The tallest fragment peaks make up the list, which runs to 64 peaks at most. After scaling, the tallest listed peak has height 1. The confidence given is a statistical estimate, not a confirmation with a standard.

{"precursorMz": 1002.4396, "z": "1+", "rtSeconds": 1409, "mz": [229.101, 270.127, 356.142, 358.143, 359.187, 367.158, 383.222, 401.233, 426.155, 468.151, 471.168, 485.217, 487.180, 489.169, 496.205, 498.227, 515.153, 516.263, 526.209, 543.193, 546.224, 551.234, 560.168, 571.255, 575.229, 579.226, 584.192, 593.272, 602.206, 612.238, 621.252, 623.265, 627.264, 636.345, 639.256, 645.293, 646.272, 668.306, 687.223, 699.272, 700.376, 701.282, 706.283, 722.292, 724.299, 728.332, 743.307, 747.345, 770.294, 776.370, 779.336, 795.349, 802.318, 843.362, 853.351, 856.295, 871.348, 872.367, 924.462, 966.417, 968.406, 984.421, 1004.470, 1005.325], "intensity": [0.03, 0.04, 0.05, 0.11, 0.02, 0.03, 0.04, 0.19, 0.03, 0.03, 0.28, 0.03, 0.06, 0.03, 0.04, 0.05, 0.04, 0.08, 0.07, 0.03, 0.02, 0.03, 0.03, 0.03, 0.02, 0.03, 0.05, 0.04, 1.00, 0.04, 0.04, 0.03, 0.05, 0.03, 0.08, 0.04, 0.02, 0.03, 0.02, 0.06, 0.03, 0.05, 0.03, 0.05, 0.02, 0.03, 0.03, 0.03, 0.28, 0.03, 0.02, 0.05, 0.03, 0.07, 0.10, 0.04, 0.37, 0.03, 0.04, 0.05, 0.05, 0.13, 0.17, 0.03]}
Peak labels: 401.233 is y4, 516.263 is y5 +D, 645.293 is y6 +E, 229.101 is b2 +MP, 358.143 is b3 +E, 487.180 is b4 +E, 602.206 is b5 +D, 699.272 is b6 +P, 770.294 is b7 +A, 871.348 is b8 +T, 383.222 is y4-H2O, 584.192 is b5-H2O, 853.351 is b8-H2O, 984.421 is precursor-H2O, 356.142 is PEE internal, 471.168 is PEED internal, 639.256 is PEEDPA internal
Leading candidate: MPEEDPATL
Match confidence: confident, 99%
Competing matches: nothing close
Molecular formula: C42H67N9O17S | Bond coverage: 7 of 8 | From protein: Protein HIDE1 (HIDE1, A8MVS5) | Taxon: Homo sapiens | Observed mass: 1001.432 Da | Order taken from the database: M1-P2

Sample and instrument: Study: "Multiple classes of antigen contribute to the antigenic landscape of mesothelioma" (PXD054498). The sample analysed here came from Homo sapiens. No protease digestion was performed before the peptides were measured. Note that the instrument was Bruker Daltonics timsTOF series.